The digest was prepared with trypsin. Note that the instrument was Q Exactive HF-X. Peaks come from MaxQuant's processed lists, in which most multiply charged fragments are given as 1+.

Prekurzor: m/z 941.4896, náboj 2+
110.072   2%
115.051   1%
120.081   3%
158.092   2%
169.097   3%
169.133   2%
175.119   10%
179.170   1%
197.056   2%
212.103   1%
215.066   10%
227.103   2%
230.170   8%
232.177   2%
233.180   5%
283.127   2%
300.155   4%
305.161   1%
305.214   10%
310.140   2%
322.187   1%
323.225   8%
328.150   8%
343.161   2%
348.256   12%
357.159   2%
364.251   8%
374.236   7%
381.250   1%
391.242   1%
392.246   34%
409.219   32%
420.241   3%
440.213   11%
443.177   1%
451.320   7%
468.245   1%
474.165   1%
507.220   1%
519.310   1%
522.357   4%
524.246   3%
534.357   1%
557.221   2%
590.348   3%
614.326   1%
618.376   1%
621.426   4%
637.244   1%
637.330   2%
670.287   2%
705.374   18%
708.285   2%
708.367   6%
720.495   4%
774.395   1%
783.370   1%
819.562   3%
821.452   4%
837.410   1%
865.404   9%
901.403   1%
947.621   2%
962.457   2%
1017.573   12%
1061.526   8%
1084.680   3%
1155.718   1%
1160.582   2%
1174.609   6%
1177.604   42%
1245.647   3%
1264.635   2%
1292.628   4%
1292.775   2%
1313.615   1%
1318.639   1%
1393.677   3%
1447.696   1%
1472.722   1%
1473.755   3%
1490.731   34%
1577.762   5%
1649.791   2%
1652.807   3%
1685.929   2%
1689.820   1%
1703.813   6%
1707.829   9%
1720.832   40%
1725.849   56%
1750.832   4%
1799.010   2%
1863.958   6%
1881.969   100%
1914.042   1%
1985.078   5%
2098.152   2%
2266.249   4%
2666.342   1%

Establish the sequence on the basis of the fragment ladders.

The 2+ precursor at m/z 941.4896 corresponds to a neutral mass of 1880.965 Da.

y series, reading in from the C-terminus, initial value water plus a proton (19.018):
y1 175.119: +156.101 = R
y2 322.187: +147.068 = F
y3 409.219: +87.032 = S
y4 524.246: +115.027 = D
y5 637.330: +113.084 = L/I
y6 708.367: +71.037 = A
y7 821.452: +113.085 = L/I
y9 1017.573: +196.121 = a gap consistent with P + V
y10 1177.604: +160.031 = C(+57.02)
y11 1292.628: +115.024 = D
y12 1393.677: +101.049 = T
y13 1490.731: +97.054 = P
From the last y ion to the whole peptide (MH+): 391.24 = S with the terminal +304.21

b series, read from the N-terminus, starting from a proton (1.007):
b1 392.246: +391.239 = S with the terminal +304.21
b3 590.348: +198.102 = a gap consistent with P + T
b4 705.374: +115.026 = D
b5 865.404: +160.030 = C(+57.02)
b6 962.457: +97.053 = P
b7 1061.526: +99.069 = V
b8 1174.609: +113.083 = L/I
b9 1245.647: +71.038 = A
b11 1473.755: +228.108 = a gap consistent with D + L/I, or E + V, or M + P
How far from the last b ion to MH+ minus water? 390.21 = a gap (residues unknown)

[TMTpro]-SPTDC[Carbamidomethyl]PVIAIDSFR is the matched peptide, and its calculated mass is 1880.963 Da. Note that the steps do not separate L from I.

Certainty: 99%
Labelled peaks:
- F immonium, 120.081
- y1-NH3, 158.092
- y1, 175.119
- AID internal, 300.155
- y2-NH3, 305.161
- tag ion, 305.214
- y2, 322.187
- C[Carbamidomethyl]PV internal, 357.159
- a1, 364.251
- PVIA internal, 381.250
- b1, 392.246
- y3, 409.219
- PTDC[Carbamidomethyl] internal, 474.165
- y4-NH3, 507.220
- y4, 524.246
- b3, 590.348
- y5, 637.330
- PTDC[Carbamidomethyl]PV internal, 670.287
- b4, 705.374
- y6, 708.367
- y7, 821.452
- a5, 837.410
- b5, 865.404
- b6, 962.457
- y9, 1017.573
- b7, 1061.526
- y10-NH3, 1160.582
- b8, 1174.609
- y10, 1177.604
- b9, 1245.647
- y11, 1292.628
- y12, 1393.677
- y13-H2O, 1472.722
- b11, 1473.755
- y13, 1490.731
- prec, 1881.969